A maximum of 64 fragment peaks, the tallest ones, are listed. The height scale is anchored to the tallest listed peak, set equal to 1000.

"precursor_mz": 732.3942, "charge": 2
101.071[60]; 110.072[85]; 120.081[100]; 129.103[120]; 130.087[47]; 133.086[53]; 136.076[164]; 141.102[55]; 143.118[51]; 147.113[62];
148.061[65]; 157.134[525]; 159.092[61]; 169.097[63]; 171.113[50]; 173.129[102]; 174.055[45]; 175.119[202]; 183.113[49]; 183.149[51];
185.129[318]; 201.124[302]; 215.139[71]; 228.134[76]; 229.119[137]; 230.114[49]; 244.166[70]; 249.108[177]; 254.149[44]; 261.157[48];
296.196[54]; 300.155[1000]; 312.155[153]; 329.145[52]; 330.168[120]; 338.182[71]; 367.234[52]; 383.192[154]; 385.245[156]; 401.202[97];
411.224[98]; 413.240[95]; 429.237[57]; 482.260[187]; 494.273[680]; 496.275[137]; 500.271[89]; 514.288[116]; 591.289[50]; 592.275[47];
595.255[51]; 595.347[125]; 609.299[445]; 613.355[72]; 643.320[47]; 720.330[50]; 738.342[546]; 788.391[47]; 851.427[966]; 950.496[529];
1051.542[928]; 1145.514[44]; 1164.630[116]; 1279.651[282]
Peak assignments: 136.076 imm. Y | 157.134 a2 | 173.129 int TV-28 | 175.119 y1 | 183.113 int TV-18 | 185.129 b2 | 201.124 int TV | 215.139 int IT | 229.119 int IN[Deamidated] | 300.155 b3 | 312.155 int N[Deamidated]IT-18 | 330.168 int N[Deamidated]IT | 385.245 a4 | 413.240 b4 | 429.237 int N[Deamidated]ITV | 494.273 y4 | 496.275 b5-18 | 514.288 b5 | 592.275 y5-17 | 595.347 b6-18 | 609.299 y5 | 613.355 b6 | 720.330 y6-18 | 738.342 y6 | 851.427 y7 | 950.496 y8 | 1051.542 y9 | 1164.630 y10 | 1279.651 y11
Plausible peptides:
1. AIN[Deamidated]ITVIEN[Deamidated]GYVR - 0.99
PTMs: deamidation on N3 and deamidation on N9
Calculated mass: 1462.7668 Da
Mass error: +4.8 ppm
Explained intensity: 77%
Bond coverage: 9 of 12
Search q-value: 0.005

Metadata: Species: Cricetulus griseus. Conditions of this sample: strain: CHO cells; material: cells; extract: cell surface capture N-glycopeptides (biotin hydrazide, streptavidin, PNGaseF release). The enzyme used for digestion was trypsin. Recorded on Q Exactive HF-X.